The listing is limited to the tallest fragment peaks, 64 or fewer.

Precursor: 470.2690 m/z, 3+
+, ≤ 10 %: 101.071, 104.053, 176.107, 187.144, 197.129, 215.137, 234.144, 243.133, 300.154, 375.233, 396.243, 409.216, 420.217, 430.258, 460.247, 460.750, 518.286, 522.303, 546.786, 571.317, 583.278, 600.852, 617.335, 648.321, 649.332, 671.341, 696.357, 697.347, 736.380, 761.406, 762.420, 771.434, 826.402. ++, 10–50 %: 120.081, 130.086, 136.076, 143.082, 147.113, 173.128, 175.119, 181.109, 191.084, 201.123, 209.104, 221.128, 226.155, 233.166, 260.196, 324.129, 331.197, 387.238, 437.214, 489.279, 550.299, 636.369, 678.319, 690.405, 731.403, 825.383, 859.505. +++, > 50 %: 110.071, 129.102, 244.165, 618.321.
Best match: HADIIKLENSIR (0.99)
Mods: none; Calculated monoisotopic mass: 1407.7834 Da; Error: +1.2 ppm; Explained intensity: 40%; Cleavages seen: 10 of 11; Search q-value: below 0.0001; Measured neutral mass: 1407.785 Da; Order taken from the database: S10-I11
Matched peaks:
y1 175.119
y3 375.233
y4 489.279
y5 618.321
y6 731.403
y7 859.505
y7(2+) 430.258
y10(2+) 600.852
y11(2+) 636.369
b2 209.104
b3 324.129
b4 437.214
b5 550.299
b7(2+) 396.243
b7-H2O(2+) 387.238
a2 181.109
a5 522.303
int(ADI) 300.154
imm(H) 110.071

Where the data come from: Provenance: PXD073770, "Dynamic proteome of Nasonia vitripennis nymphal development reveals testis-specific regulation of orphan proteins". Origin (species): Nasonia vitripennis. The peptides result from digestion with trypsin. The mass spectrometer used for acquisition was Q Exactive HF.